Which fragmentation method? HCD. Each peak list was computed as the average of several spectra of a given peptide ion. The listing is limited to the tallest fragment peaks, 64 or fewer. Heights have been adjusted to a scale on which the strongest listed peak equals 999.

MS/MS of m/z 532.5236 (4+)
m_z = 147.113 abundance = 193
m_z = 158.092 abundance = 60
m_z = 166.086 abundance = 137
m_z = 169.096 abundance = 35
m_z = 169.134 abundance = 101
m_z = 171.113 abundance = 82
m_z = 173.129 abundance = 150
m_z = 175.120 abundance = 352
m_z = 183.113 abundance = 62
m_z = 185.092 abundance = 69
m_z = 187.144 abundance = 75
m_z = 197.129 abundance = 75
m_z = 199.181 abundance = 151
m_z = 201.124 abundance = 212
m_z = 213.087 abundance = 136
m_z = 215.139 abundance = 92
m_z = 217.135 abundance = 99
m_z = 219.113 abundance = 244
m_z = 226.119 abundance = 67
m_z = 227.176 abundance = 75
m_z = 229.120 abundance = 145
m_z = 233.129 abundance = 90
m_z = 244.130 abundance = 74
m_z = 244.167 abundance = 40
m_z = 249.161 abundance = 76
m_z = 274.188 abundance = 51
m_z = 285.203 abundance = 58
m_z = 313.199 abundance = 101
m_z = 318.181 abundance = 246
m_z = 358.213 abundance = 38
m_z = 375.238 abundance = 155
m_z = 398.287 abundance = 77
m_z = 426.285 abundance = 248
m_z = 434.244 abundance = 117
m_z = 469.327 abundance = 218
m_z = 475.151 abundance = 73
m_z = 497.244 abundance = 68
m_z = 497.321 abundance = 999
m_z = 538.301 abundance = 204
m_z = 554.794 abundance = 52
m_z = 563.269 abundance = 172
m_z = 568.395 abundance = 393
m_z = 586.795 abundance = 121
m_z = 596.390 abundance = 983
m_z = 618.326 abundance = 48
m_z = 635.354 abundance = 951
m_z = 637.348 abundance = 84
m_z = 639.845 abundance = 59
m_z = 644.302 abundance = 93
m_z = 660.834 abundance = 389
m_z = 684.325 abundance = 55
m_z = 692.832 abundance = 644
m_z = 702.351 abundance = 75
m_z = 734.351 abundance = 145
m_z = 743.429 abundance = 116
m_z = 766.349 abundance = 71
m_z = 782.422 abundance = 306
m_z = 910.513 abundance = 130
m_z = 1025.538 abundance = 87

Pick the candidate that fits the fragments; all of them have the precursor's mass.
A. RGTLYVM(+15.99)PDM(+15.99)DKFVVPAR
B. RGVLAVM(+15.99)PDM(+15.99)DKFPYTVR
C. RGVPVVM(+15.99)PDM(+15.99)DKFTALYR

The peptide is RGVLAVM(+15.99)PDM(+15.99)DKFPYTVR (B).

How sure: 0.99
Annotated peaks: 175.120 (y(1)); 274.188 (y(2)); 375.238 (y(3)); 538.301 (y(4)); 635.354 (y(5)); 318.181 (y(5)^2); 782.422 (y(6)); 910.513 (y(7)); 1025.538 (y(8)); 586.795 (y(9)^2); 644.302 (y(10)^2); 692.832 (y(11)^2); 766.349 (y(12)^2); 313.199 (b(3)); 426.285 (b(4)); 497.321 (b(5)); 249.161 (b(5)^2); 596.390 (b(6)); 743.429 (b(7)); 158.092 (y(1)-NH3); 358.213 (y(3)-NH3); 618.326 (y(5)-NH3); 554.794 (y(9)-CH4SO^2); 660.834 (y(11)-CH4SO^2); 684.325 (y(11)-NH3^2); 734.351 (y(12)-CH4SO^2); 285.203 (a(3)); 398.287 (a(4)); 469.327 (a(5)); 568.395 (a(6)); 171.113 (int(AV)); 173.129 (int(TV-CO)); 183.113 (int(TV-H2O)); 185.092 (int(PD-CO)); 201.124 (int(TV)); 213.087 (int(PD)); 244.130 (int(DK)); 475.151 (int(PDM(+15.99)D))